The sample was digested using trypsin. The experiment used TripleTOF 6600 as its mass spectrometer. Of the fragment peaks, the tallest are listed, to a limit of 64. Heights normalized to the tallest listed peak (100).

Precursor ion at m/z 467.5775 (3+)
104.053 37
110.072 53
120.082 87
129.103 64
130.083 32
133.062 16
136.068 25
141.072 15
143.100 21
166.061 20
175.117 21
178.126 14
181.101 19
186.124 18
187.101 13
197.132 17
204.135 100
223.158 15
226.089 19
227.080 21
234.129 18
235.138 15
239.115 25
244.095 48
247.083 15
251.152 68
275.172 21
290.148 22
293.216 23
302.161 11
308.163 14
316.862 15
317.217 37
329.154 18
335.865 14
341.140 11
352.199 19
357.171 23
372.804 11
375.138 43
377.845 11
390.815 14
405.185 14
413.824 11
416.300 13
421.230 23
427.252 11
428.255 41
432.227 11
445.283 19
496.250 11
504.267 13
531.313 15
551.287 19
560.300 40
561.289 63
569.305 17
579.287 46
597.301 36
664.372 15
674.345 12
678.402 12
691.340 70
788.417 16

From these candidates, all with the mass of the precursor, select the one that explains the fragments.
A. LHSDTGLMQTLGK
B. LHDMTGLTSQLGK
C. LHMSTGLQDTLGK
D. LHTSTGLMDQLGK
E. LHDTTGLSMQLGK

D; LHTSTGLMDQLGK. The counts of b and y ions that match are 3 for A, 4 for B, 3 for C, 8 for D and 4 for E.

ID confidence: 0.99
Peak labels: y(2) = 204.135, y(6) = 691.340, b(2) = 251.152, y(1)-H2O = 129.103, imm(H) = 110.072, b(6)-H2O = 579.287, int(MDQ) = 375.138, y(4)-NH3 = 428.255, y(5) = 560.300, y(3) = 317.217, imm(M) = 104.053, b(6) = 597.301, b(6)-H2O²⁺ = 290.148, b(3) = 352.199, y(4) = 445.283, y(2)-H2O = 186.124, a(6) = 569.305, a(2) = 223.158